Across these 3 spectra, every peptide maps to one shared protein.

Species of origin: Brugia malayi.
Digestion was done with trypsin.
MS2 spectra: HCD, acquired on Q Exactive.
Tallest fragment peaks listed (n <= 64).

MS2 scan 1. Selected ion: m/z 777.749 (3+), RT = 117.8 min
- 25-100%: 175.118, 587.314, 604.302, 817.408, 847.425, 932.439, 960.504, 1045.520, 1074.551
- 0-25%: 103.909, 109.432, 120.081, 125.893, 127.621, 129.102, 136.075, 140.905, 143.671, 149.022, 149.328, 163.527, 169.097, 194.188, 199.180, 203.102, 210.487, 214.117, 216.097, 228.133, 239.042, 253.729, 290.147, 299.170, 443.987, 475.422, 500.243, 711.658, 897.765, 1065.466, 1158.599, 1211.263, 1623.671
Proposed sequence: KFDVNTAAINVLIDNVSNLDR (confidence 99%)
Matched peaks: {"175.118": "y1", "290.147": "y2", "817.408": "y7", "932.439": "y8", "1045.520": "y9", "1158.599": "y10", "604.302": "b5", "847.425": "b8", "960.504": "b9", "1074.551": "b10", "587.314": "b11^2", "500.243": "y4-NH3", "214.117": "internal VN", "216.097": "internal NT", "228.133": "internal IN", "299.170": "internal AIN", "120.081": "imm(F)"}

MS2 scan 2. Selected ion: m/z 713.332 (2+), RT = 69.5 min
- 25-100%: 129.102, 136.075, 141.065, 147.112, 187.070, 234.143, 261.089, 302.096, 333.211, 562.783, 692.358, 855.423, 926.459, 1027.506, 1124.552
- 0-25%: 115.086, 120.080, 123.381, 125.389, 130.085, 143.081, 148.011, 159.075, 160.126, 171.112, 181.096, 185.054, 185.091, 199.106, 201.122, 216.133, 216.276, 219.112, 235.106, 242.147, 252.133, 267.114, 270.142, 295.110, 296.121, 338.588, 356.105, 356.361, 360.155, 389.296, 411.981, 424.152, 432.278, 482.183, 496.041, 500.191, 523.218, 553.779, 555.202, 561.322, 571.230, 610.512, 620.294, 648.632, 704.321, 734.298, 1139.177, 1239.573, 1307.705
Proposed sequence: ADDPTAYMEVVSK (confidence 99%)
Matched peaks: {"147.112": "y1", "234.143": "y2", "333.211": "y3", "432.278": "y4", "561.322": "y5", "692.358": "y6", "855.423": "y7", "926.459": "y8", "1027.506": "y9", "1124.552": "y10", "562.783": "y10^2", "1239.573": "y11", "620.294": "y11^2", "187.070": "b2", "302.096": "b3", "500.191": "b5", "571.230": "b6", "734.298": "b7", "129.102": "y1-H2O", "130.085": "y1-NH3", "216.133": "y2-H2O", "553.779": "y10-H2O^2", "482.183": "b5-H2O", "159.075": "a2", "704.321": "p-H2O^2", "171.112": "internal PT-CO", "181.096": "internal PT-H2O", "199.106": "internal PT", "235.106": "internal AY", "252.133": "internal PTA-H2O", "261.089": "internal ME", "267.114": "internal YM-CO", "270.142": "internal PTA", "295.110": "internal YM", "360.155": "internal MEV", "424.152": "internal YME", "523.218": "internal YMEV", "136.075": "imm(Y)"}

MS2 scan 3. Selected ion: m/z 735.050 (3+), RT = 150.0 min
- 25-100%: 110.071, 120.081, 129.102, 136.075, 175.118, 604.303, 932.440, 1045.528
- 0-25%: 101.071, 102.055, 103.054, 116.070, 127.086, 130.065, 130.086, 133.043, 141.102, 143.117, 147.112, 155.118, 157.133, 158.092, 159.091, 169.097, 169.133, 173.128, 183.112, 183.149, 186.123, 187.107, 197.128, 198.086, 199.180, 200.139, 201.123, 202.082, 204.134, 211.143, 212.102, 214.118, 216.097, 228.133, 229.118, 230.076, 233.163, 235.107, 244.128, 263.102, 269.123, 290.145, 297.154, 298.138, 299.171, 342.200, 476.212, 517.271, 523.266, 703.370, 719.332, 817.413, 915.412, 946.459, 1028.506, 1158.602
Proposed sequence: FDVNTAAINVLIDNVSNLDR (confidence 99%)
Matched peaks: {"175.118": "y1", "290.145": "y2", "517.271": "y4", "604.303": "y5", "703.370": "y6", "817.413": "y7", "932.440": "y8", "523.266": "y9^2", "263.102": "b2", "476.212": "b4", "719.332": "b7", "946.459": "b9", "1045.528": "b10", "1158.602": "b11", "158.092": "y1-NH3", "915.412": "y8-NH3", "1028.506": "b10-NH3", "235.107": "a2", "169.097": "internal VS-H2O", "186.123": "internal VN-CO", "187.107": "internal VS", "198.086": "internal NT-H2O", "200.139": "internal IN-CO", "201.123": "internal ID-CO", "202.082": "internal SN", "214.118": "internal VN", "216.097": "internal NT", "228.133": "internal IN", "229.118": "internal ID", "230.076": "internal DN", "244.128": "internal TAA", "299.171": "internal AIN", "342.200": "internal LID", "120.081": "imm(F)"}

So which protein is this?
Clathrin heavy chain (bma-chc-1, A0A0H5SLM6).